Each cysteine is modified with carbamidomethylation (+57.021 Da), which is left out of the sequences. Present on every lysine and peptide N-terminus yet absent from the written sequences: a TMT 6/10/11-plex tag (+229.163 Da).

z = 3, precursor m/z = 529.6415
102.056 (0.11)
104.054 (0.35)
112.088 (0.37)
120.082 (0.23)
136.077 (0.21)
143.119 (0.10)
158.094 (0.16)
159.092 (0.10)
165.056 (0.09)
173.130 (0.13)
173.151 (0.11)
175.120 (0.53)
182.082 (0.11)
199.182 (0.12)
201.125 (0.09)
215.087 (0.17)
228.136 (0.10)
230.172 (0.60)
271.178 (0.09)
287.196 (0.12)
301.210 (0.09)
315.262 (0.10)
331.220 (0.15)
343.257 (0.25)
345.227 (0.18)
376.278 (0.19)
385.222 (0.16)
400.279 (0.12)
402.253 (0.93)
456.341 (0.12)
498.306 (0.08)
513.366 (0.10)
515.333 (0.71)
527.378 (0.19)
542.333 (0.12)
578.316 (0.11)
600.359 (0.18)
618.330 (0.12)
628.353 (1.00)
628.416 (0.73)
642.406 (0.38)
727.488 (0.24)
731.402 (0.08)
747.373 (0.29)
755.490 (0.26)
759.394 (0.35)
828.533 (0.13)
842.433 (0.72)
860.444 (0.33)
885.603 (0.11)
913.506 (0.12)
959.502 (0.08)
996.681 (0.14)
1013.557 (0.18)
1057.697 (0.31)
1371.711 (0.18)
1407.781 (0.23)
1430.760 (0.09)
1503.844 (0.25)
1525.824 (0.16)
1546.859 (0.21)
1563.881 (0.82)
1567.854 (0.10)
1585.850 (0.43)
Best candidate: TAPEMTVLIGGLR, 0.99
Modifications: only the fixed ones; Calculated mass: 1585.9065 Da; Precursor error: -2.4 ppm; Matched intensity: 55%; Bond coverage: 9 of 12; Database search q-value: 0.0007; Species: Cupriavidus necator; Measured neutral mass: 1585.903 Da; Specificity: one end was not made by the enzyme; Order not fixed by the main ion series: P3-E4, I9-G10, G11-L12
Fragment ions:
- 175.120: y1+
- 345.227: y3+
- 515.333: y5+
- 628.416: y6+
- 727.488: y7+
- 828.533: y8+
- 331.220: b1+
- 402.253: b2+
- 628.353: b4+
- 759.394: b5+
- 860.444: b6+
- 959.502: b7+
- 158.094: y1-NH3+
- 271.178: y2-NH3+
- 385.222: y4-NH3+
- 498.306: y5-NH3+
- 842.433: b6-H2O+
- 600.359: a4+
- 731.402: a5+
- 173.130: int. TV-CO
- 201.125: int. TV
- 228.136: int. IGG
- 102.056: E immonium
- 104.054: M immonium
- 112.088: R-NH3 immonium
- 230.172: cleaved tag

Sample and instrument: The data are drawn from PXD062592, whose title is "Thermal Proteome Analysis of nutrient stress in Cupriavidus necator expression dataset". The sample comes from Cupriavidus necator H16. Recorded for this sample: strain: H16; material: cells. The digesting enzyme was trypsin. Instrument used: Q Exactive. The peak lists were processed by MaxQuant, which moves fragments of known charge to their 1+ m/z.